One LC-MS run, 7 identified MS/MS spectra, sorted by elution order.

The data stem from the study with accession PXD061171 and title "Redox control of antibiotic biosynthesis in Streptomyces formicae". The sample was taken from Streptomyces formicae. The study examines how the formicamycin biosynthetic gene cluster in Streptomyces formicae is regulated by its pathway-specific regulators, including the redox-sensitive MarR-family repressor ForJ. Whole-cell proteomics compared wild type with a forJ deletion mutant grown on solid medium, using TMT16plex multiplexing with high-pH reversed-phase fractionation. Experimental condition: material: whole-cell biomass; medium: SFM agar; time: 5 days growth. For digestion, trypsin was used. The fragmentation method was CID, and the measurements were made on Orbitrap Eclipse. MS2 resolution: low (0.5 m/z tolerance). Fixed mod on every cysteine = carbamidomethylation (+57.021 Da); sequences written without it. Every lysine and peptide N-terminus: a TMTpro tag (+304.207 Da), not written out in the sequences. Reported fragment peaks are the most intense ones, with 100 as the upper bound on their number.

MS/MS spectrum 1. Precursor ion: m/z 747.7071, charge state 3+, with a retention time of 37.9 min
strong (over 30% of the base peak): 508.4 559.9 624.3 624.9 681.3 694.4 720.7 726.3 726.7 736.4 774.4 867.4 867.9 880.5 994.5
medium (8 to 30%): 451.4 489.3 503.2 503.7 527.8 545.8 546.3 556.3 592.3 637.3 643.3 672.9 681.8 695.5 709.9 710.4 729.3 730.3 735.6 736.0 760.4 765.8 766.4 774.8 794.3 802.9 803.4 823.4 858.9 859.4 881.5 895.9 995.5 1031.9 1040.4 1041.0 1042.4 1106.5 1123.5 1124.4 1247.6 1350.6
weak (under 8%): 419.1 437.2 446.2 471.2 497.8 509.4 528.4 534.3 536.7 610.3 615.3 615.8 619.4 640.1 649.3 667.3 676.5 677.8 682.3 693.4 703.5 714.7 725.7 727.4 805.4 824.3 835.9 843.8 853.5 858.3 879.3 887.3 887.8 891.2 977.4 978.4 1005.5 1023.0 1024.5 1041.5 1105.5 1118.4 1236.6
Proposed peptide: GGHSTM[Oxidation]NLENGEGEGK (almost certain, 99%)
Mods: oxidation on M6
Theoretical neutral mass: 2240.0989 Da
Order not fixed by the main ion series: G1-H3, T5-M6
Ions assigned: 446.2 [b6 2+]; 451.4 [y1]; 497.8 [y7 2+]; 503.2 [b7 2+]; 508.4 [y2]; 509.4 [y2 iso1]; 528.4 [a3]; 556.3 [b3]; 559.9 [b8 2+]; 624.3 [b9 2+]; 637.3 [y3]; 643.3 [b4]; 681.3 [b10 2+]; 694.4 [y4]; 695.5 [y4 iso1]; 709.9 [b11 2+]; 774.4 [b12 2+]; 802.9 [b13 2+]; 823.4 [y5]; 824.3 [y5 iso1]; 867.4 [b14 2+]; 880.5 [y6]; 881.5 [y6 iso1]; 895.9 [b15 2+]; 994.5 [y7]; 995.5 [y7 iso1]; 1005.5 [b7]; 1106.5 [y8-NH3]; 1123.5 [y8]; 1124.4 [y8 iso1]; 1236.6 [y9]; 1247.6 [b9]; 1350.6 [y10]

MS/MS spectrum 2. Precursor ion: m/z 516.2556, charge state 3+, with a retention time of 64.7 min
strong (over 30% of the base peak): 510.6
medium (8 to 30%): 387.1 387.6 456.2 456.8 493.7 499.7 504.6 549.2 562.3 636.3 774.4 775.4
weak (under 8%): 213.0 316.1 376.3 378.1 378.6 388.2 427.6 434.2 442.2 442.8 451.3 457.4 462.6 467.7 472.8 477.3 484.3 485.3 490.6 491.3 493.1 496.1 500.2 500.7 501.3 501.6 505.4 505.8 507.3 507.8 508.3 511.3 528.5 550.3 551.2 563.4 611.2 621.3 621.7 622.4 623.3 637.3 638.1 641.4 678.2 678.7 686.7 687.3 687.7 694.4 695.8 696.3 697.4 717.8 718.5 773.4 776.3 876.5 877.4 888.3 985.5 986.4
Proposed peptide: AWPDHSGWMR (almost certain, 99%)
Mods: only the fixed ones
Theoretical neutral mass: 1545.7472 Da
Order not fixed by the main ion series: P3-D4, G7-R10
Ions assigned: 376.3 [b1]; 387.1 [y6 2+]; 456.2 [b5 2+]; 493.7 [y8 2+]; 499.7 [b6 2+]; 510.6 [p-H2O 3+]; 549.2 [y4]; 550.3 [y4 iso1]; 562.3 [b2]; 563.4 [b2 iso1]; 636.3 [y5]; 637.3 [y5 iso1]; 773.4 [y6]; 774.4 [b4]; 775.4 [b4 iso1]

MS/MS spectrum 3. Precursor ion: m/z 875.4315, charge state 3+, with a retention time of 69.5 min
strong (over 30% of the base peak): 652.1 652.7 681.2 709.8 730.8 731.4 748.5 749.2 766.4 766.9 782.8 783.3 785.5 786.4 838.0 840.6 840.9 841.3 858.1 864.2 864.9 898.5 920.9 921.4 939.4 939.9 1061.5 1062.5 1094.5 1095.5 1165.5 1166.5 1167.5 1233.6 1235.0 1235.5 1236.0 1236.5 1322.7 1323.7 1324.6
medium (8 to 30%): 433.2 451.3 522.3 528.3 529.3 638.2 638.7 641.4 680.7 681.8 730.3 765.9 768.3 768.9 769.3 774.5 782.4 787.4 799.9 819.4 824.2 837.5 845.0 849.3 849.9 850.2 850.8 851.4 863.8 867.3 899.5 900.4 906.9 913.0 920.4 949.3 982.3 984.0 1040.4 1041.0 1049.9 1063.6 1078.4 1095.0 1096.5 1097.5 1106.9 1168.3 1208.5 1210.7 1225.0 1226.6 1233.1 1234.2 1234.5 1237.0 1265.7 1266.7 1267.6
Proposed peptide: QVTDACDAHGGFYLGSIGGPAAR (almost certain, 99%)
Mods: only the fixed ones
Theoretical neutral mass: 2623.2774 Da
Order not fixed by the main ion series: Q1-D4, C6-D7, G15-S16, G18-R23
Ions assigned: 528.3 [y6]; 641.4 [y7]; 730.8 [y15 2+]; 731.4 [y22 3+ or b4-NH3]; 748.5 [b4]; 765.9 [y16 2+]; 782.8 [b12 2+]; 785.5 [y9]; 819.4 [b5]; 864.2 [b13 2+]; 898.5 [y10]; 899.5 [y10 iso1]; 920.9 [b14 2+]; 939.4 [y19 2+]; 1061.5 [y11]; 1062.5 [y11 iso1]; 1094.5 [b7]; 1165.5 [b8]; 1208.5 [y12]; 1265.7 [y13]; 1322.7 [y14]

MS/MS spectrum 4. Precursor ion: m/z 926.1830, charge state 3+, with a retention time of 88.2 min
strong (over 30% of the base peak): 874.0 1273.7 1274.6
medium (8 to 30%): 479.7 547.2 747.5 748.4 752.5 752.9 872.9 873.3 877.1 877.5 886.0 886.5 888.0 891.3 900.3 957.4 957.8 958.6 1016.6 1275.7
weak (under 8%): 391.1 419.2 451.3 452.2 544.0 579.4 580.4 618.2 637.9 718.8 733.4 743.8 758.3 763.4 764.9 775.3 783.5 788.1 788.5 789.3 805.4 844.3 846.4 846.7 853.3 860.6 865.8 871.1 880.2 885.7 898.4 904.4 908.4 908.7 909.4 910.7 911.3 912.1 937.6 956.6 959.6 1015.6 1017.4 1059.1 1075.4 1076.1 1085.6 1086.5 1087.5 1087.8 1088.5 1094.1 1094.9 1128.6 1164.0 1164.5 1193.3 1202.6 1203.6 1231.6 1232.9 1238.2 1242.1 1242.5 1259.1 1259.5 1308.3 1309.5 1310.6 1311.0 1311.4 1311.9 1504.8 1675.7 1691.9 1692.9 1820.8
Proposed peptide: LLDAADLADAPTGYQPLPAGAK (almost certain, 99%)
Mods: only the fixed ones
Theoretical neutral mass: 2775.5304 Da
Order not fixed by the main ion series: L1-A5, A8-D9, P11-G13, P18-A19, G20-A21
Ions assigned: 451.3 [y1]; 479.7 [y7 2+]; 579.4 [y3]; 747.5 [y5]; 748.4 [y5 iso1]; 752.5 [y12 2+]; 764.9 [b13 2+]; 788.1 [y13 2+]; 788.5 [b5]; 860.6 [y6]; 937.6 [y16 2+]; 957.4 [y7]; 1015.6 [b17 2+]; 1016.6 [b7]; 1017.4 [b7 iso1]; 1085.6 [y8]; 1086.5 [y8 iso1]; 1202.6 [b9]; 1203.6 [b9 iso1]; 1273.7 [b10]; 1691.9 [b14]

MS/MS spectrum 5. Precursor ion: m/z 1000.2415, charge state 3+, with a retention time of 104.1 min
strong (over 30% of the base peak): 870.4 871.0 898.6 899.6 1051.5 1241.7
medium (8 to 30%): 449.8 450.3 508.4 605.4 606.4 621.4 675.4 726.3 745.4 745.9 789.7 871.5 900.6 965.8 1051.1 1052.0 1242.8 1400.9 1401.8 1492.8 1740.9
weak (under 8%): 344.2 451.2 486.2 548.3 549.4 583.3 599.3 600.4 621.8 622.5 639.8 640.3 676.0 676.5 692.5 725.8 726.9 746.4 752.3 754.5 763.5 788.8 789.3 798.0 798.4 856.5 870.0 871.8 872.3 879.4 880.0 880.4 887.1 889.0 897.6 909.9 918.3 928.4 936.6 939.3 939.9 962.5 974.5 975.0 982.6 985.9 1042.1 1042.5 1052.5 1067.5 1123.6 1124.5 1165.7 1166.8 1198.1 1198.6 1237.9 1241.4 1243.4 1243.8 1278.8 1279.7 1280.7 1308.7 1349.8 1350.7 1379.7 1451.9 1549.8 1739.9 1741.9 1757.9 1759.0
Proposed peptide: VVAYDTLVLATGSYPFVPPVPGK (highly likely, 90%)
Mods: only the fixed ones
Theoretical neutral mass: 2997.7076 Da
Order not fixed by the main ion series: V1-V8, P15-V17, P18-V20, G22-K23
Ions assigned: 450.3 [y6 2+]; 508.4 [y2]; 605.4 [y3]; 606.4 [y3 iso1]; 621.4 [y9 2+]; 675.4 [b10 2+]; 726.3 [b11 2+]; 745.4 [b12-H2O 2+]; 754.5 [b12 2+]; 798.0 [b13 2+]; 870.4 [b14-H2O 2+]; 898.6 [y6]; 899.6 [y6 iso1]; 1051.5 [b17 2+]; 1165.7 [b8]; 1241.7 [y9]; 1242.8 [y9 iso1]; 1278.8 [b9]; 1279.7 [b9 iso1]; 1349.8 [b10]; 1757.9 [b14]; 1759.0 [b14 iso1]

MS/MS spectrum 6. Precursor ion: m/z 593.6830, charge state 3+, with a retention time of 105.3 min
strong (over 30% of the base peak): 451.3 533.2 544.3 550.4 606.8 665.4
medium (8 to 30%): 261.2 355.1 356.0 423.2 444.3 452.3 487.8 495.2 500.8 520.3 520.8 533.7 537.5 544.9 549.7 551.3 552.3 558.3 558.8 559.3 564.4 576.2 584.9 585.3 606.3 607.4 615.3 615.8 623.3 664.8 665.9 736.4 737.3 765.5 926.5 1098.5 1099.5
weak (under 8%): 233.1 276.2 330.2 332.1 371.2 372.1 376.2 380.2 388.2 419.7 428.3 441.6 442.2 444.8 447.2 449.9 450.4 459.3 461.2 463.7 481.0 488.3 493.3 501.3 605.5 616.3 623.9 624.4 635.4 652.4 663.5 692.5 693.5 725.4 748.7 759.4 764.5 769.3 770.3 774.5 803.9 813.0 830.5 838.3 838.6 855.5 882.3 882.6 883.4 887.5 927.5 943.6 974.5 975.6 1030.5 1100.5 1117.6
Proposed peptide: WDYLFSIVK (almost certain, 99%)
Mods: only the fixed ones
Theoretical neutral mass: 1778.0264 Da
Order not fixed by the main ion series: W1-D2, F5-S6
Ions assigned: 451.3 [y1]; 452.3 [y1 iso1]; 550.4 [y2]; 551.3 [y2 iso1]; 558.8 [b6 2+]; 606.3 [b2]; 615.8 [b7 2+]; 663.5 [y3]; 664.8 [b8 2+]; 769.3 [b3]; 770.3 [b3 iso1]; 882.6 [b4]; 1098.5 [b6-H2O]

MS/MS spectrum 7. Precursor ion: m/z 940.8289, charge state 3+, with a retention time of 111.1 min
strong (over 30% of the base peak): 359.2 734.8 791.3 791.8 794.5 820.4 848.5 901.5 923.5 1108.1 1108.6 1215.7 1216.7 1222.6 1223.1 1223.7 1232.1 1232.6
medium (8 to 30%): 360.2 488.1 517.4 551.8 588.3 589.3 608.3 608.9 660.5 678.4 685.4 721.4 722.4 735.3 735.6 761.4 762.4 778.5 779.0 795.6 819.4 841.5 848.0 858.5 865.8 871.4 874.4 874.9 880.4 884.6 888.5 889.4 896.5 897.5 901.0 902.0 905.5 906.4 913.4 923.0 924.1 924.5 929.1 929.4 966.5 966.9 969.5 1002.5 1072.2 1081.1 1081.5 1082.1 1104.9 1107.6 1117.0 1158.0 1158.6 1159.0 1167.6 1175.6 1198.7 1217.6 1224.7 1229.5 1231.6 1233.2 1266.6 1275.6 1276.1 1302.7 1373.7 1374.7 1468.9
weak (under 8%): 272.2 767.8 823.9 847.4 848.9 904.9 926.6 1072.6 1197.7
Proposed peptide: LEDLQQAISACITALQTATESPR (highly likely, 90%)
Mods: only the fixed ones
Theoretical neutral mass: 2819.4660 Da
Order not fixed by the main ion series: L1-I8, P22-R23
Ions assigned: 272.2 [y2]; 359.2 [y3]; 360.2 [y3 iso1]; 488.1 [y4]; 589.3 [y5]; 660.5 [y6]; 761.4 [y7]; 767.8 [b11 2+]; 823.9 [b12 2+]; 871.4 [y8-H2O]; 874.4 [b13 2+]; 889.4 [y8]; 966.5 [b15 2+]; 1002.5 [y9]; 1081.1 [b17 2+]; 1197.7 [b8-H2O]; 1198.7 [b8-NH3]; 1215.7 [b8]; 1216.7 [b8 iso1]; 1222.6 [b20-H2O 2+]; 1232.1 [b20 2+]; 1302.7 [b9]; 1373.7 [b10]